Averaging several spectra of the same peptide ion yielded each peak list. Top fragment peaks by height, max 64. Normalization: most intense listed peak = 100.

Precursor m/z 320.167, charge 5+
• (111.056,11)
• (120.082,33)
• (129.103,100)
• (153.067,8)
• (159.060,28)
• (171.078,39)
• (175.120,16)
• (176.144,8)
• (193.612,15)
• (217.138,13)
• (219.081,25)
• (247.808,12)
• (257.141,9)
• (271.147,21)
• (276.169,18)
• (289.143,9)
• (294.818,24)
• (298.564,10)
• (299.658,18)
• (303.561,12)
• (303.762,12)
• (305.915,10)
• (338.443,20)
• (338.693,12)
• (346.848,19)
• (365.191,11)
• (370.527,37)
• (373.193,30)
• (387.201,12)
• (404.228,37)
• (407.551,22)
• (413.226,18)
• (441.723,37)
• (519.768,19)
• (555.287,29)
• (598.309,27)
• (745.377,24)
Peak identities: 175.12 y1; 276.17 y2; 404.23 y3; 271.15 y4(2+); 598.31 y5; 299.66 y5(2+); 745.38 y6; 373.19 y6(2+); 441.72 y7(2+); 294.82 y7(3+); 519.77 y9(2+); 346.85 y9(3+); 555.29 y10(2+); 370.53 y10(3+); 413.23 y11(3+); 387.20 y3-NH3; 193.61 y3-H2O(2+); 219.08 a2; 365.19 internal-AGVH; 120.08 imm. F
Shortlist:
- DMLKAGVHFGHQTR (confidence 0.99)
Share of listed intensity explained: 58% | Protein match: Small ribosomal subunit protein uS2 (rpsB, P0A7V0) | Residues: 8-21 | Organism: Escherichia coli

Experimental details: In terms of species, the sample is from Escherichia coli. Fragmentation used: HCD.